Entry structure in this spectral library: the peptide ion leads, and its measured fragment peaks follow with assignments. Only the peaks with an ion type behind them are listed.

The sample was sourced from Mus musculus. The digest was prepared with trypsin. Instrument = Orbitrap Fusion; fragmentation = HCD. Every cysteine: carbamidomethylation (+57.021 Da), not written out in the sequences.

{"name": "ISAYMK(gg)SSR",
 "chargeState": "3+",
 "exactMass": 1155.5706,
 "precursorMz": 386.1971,
 "peaks": {"104.053": [2, "M immonium"],"131.081": [33, "SA-CO internal"],"136.076": [100, "Y immonium"],"158.092": [4, "y1-NH3"],"159.076": [13, "SA internal"],"173.128": [15, "a2"],"175.119": [19, "y1"],"183.113": [9, "b2-H2O"],"201.123": [7, "b2"],"207.113": [21, "AY-CO internal"],"235.108": [8, "AY internal"],"245.124": [3, "y2-NH3"],"254.150": [8, "b3-H2O"],"262.151": [16, "y2"],"267.116": [17, "YM-CO internal"],"272.160": [2, "b3"],"295.109": [4, "YM internal"],"304.129": [2, "SAY-H2O internal"],"322.140": [13, "SAY internal"],"330.176": [2, "K(gg)S internal"],"331.173": [3, "y3-H2O"],"332.157": [2, "y3-NH3"],"349.183": [53, "y3"],"361.683": [5, "y5++"],"374.186": [3, "MK(gg) internal"],"443.217": [5, "y6++"],"537.247": [4, "YMK(gg) internal"],"573.309": [3, "y4-H2O"],"574.297": [6, "y4-NH3"],"591.321": [55, "y4"],"704.353": [2, "y5-H2O"],"705.339": [5, "y5-NH3"],"722.362": [73, "y5"],"867.409": [2, "y6-H2O"],"868.403": [2, "y6-NH3"],"885.425": [39, "y6"]}}
P(correct): 99%

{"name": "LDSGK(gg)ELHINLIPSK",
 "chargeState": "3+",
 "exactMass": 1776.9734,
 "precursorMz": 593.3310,
 "peaks": {"110.072": [4, "H immonium"],"129.102": [9, "y1-H2O"],"130.086": [6, "y1-NH3"],"147.113": [14, "y1"],"157.096": [3, "y3-H2O++"],"185.092": [6, "PS internal"],"201.123": [22, "a2"],"216.134": [3, "y2-H2O"],"228.134": [4, "IN internal"],"229.118": [22, "b2"],"234.145": [15, "y2"],"313.187": [10, "y3-H2O"],"331.197": [100, "y3"],"341.217": [4, "INL internal"],"444.280": [6, "y4"],"602.311": [3, "b10-H2O++"],"611.318": [6, "b10++"],"667.859": [4, "b11++"],"671.410": [8, "y6"],"703.403": [4, "y11++"],"731.913": [4, "y12++"],"775.442": [10, "y13++"],"775.940": [11, "y13++ M+1"],"784.498": [7, "y7"],"824.442": [3, "y14-NH3++"],"832.954": [8, "y14++"],"833.459": [14, "y14++ M+1"],"921.553": [6, "y8"],"994.496": [8, "b8"],"1034.630": [3, "y9"],"1163.667": [5, "y10"],"1221.644": [16, "b10"],"1316.705": [3, "b11-H2O"],"1317.697": [5, "b11-NH3"],"1334.703": [16, "b11"],"1335.708": [16, "b11 M+1"]}}
P(correct): 99%